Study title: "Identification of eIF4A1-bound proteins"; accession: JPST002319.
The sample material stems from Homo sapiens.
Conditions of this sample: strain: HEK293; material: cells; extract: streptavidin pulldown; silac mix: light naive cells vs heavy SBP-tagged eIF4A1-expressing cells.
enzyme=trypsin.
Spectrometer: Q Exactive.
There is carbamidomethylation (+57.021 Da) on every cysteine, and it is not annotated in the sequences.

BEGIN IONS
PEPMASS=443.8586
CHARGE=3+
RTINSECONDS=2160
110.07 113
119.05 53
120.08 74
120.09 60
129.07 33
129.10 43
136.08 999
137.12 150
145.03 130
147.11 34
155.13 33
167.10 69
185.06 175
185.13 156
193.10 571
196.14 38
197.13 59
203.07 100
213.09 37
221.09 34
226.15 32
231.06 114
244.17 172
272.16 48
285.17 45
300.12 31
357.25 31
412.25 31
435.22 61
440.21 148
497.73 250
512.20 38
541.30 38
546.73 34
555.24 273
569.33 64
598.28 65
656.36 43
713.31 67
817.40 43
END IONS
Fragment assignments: 136.08 imm Y, 185.13 y1, 193.10 a2, 203.07 int. DD-CO, 221.09 b2, 231.06 int. DD, 272.16 y2, 435.22 y3, 440.21 y6^2, 497.73 y7^2, 512.20 int. DDR[Label:13C(6)15N(4)]D, 546.73 y8-NH3^2, 555.24 y8^2, 598.28 y4, 713.31 y5
Interpretation: GYDDR[Label:13C(6)15N(4)]DYYSR[Label:13C(6)15N(4)], secure, 99%
Chemical formula: C44[13C]12H76N8[15N]8O21
Monoisotopic mass: 1328.5536 Da
Error: +0.3 ppm
Intensity explained: 64%
Bonds covered: 8 of 9
Measured neutral mass: 1328.554 Da